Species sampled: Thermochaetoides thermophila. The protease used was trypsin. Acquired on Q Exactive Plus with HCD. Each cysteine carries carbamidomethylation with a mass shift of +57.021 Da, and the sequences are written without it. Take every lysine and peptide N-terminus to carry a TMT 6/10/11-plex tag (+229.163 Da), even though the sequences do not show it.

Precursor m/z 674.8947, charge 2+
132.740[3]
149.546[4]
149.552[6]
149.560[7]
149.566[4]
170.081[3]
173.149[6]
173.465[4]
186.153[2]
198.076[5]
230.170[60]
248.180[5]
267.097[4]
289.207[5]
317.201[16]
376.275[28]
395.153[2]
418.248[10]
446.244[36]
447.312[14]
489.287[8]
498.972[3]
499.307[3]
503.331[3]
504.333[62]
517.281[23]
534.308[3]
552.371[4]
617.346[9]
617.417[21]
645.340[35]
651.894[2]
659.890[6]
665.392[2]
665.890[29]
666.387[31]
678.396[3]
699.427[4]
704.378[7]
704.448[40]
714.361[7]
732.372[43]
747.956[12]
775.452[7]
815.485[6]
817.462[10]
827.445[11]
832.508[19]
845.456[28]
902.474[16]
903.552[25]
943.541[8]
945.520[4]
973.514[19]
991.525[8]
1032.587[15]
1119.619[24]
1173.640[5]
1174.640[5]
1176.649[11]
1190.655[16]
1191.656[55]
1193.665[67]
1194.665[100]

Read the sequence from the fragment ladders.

The 2+ precursor at m/z 674.8947 corresponds to a neutral mass of 1347.775 Da.

We read the y series from the C-terminus, starting from water plus a proton (19.018):
y1 376.275: +357.257 = K(+229.16)
y2 447.312: +71.037 = A
y3 504.333: +57.021 = G
y4 617.417: +113.084 = L/I
y5 704.448: +87.031 = S
y6 832.508: +128.060 = Q
y7 903.552: +71.044 = A
y8 1032.587: +129.035 = E
Step from the last y ion to MH+: 316.20 = S with the terminal +229.16

Beginning at a proton (1.007), read the b ions from the N-terminus:
b1 317.201: +316.194 = S with the terminal +229.16
b2 446.244: +129.043 = E
b3 517.281: +71.037 = A
b4 645.340: +128.059 = Q
b5 732.372: +87.032 = S
b6 845.456: +113.084 = L/I
b7 902.474: +57.018 = G
b8 973.514: +71.040 = A
(MH+ - H2O) less the final b ion: 357.26 = K(+229.16)

The matching sequence is SEAQSIGAK, which has a calculated mass of 1347.776 Da. Telling L from I takes more than these masses.

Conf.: 99%
Fragment ions:
y1 376.275
y2 447.312
y3 504.333
y4 617.417
y5 704.448
y6 832.508
y7 903.552
y8 1032.587
b1 317.201
b2 446.244
b3 517.281
b4 645.340
b5 732.372
b6 845.456
b7 902.474
b8 973.514
y6-NH3 815.485
b5-H2O 714.361
b6-H2O 827.445
a1 289.207
a2 418.248
a3 489.287
a4 617.346
a5 704.378
a6 817.462
a8 945.520
prec-H2O^2 665.890
prec-NH3^2 666.387
intact tag 230.170